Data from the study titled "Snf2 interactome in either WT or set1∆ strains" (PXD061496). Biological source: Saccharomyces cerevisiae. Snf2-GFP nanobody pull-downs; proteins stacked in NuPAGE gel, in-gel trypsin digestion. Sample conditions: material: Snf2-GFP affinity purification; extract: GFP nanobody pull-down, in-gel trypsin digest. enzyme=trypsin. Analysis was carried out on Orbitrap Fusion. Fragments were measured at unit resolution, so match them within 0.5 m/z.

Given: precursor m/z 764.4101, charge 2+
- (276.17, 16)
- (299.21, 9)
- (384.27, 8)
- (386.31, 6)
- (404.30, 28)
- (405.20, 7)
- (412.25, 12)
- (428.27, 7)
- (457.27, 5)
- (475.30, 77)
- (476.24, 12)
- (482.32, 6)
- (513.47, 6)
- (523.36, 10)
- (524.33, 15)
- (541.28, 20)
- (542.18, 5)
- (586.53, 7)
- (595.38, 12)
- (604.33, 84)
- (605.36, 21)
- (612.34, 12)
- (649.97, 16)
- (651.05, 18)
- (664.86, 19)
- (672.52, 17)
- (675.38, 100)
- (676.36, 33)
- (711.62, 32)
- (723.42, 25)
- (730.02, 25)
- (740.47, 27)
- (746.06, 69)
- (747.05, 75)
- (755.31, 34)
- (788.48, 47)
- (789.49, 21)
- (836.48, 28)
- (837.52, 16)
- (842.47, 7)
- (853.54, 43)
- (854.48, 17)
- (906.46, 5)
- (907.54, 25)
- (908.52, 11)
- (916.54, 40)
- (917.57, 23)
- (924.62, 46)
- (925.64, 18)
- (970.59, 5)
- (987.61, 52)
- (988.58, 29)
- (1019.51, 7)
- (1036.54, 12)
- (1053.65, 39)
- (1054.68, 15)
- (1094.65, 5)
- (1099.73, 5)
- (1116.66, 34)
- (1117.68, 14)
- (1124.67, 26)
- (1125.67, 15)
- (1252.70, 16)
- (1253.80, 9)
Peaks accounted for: none made
Sequence: no peptide assigned